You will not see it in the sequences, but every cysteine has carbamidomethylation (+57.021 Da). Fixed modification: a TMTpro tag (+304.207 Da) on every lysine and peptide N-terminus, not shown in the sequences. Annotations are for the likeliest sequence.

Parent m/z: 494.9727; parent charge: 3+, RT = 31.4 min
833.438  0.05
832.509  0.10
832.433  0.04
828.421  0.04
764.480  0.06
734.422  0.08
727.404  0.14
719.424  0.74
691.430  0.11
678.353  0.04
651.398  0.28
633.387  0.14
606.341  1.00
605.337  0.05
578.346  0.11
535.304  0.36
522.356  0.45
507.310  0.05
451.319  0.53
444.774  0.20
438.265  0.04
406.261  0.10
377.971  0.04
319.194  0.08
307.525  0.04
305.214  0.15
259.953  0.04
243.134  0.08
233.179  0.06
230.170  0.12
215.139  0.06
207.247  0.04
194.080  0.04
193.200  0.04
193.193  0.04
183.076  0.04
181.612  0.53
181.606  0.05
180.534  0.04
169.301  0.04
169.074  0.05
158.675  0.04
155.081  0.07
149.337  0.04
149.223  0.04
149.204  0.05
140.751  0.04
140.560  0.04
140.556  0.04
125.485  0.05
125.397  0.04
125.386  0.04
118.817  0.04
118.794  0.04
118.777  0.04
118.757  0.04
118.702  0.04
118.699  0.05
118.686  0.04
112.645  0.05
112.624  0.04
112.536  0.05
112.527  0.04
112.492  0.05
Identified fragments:
y1: 451.319
y2: 522.356
y3: 651.398
y4: 764.480
b1: 406.261
b2: 535.304
b3: 606.341
b4: 719.424
b5: 832.509
y3-H2O: 633.387
a2: 507.310
a3: 578.346
a4: 691.430
internal-LE-CO: 215.139
internal-LE: 243.134
whole tag: 305.214
Top candidate: TEALLEAK [99%]
Modified residues: only the fixed ones
Chemical formula: C54[13C]14H117N11[15N]4O20
Calculated monoisotopic mass: 1481.8950 Da
Mass error: +0.8 ppm
Intensity explained: 59%
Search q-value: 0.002
From protein: Golgin subfamily A member 4 (GOLGA4, Q13439)
Protein's organism: Homo sapiens
Precursor neutral mass: 1481.896 Da

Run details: Sampled organism(s): Homo sapiens. Digestion of the proteins employed trypsin. For these measurements the instrument was Orbitrap Eclipse and fragmentation was done by HCD.